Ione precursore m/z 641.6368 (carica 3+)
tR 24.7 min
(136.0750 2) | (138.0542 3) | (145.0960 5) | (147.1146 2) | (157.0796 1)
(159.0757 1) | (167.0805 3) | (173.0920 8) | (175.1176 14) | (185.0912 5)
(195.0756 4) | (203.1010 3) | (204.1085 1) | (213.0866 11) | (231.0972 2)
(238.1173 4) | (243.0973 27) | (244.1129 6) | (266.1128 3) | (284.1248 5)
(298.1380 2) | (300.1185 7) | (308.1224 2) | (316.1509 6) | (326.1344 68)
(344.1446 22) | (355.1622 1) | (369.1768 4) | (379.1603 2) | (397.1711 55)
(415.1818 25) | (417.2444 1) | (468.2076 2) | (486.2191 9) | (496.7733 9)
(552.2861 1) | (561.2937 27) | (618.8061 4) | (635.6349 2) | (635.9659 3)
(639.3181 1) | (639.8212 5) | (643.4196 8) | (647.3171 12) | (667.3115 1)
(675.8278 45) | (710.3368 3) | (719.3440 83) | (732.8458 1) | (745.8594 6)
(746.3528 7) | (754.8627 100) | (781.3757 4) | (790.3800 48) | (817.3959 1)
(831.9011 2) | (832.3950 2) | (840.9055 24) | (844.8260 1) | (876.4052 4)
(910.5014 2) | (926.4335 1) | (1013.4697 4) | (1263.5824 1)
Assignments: 175.1176 y1 | 417.2444 y3 | 496.7733 y9²⁺ | 561.2937 y10²⁺ | 618.8061 y11²⁺ | 647.3171 y12²⁺ | 675.8278 y13²⁺ | 719.3440 y14²⁺ | 754.8627 y15²⁺ | 790.3800 y16²⁺ | 840.9055 y17²⁺ | 243.0973 b2 | 344.1446 b3 | 415.1818 b4 | 486.2191 b5 | 552.2861 y10-H2O²⁺ | 667.3115 y13-NH3²⁺ | 710.3368 y14-H2O²⁺ | 745.8594 y15-H2O²⁺ | 746.3528 y15-NH3²⁺ | 781.3757 y16-H2O²⁺ | 831.9011 y17-H2O²⁺ | 832.3950 y17-NH3²⁺ | 326.1344 b3-H2O | 397.1711 b4-H2O | 468.2076 b5-H2O | 316.1509 a3 | 635.6349 precursor-H2O³⁺ | 635.9659 precursor-NH3³⁺ | 145.0960 internal-TA-CO | 159.0757 internal-AS | 173.0920 internal-TA | 203.1010 internal-ET-CO | 213.0866 internal-ET-H2O | 231.0972 internal-ET
Ranked matches: {"(ac)-AETAASGGDEGGAPHRLER": "firm, 99%"}
Molecular formula: C77H123N27O31; Mass error: +0.4 ppm; Share of listed intensity explained: 88%; Stretches of unproven order: A1-E2, G11-R16, L17-E18

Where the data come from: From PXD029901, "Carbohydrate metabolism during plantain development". Material from Musa AAB Group was analysed. Sample details: material: fruit pulp; extract: phenol extraction, ammonium acetate precipitation, tryptic digest. Cleaved with trypsin. MS instrument: Q Exactive.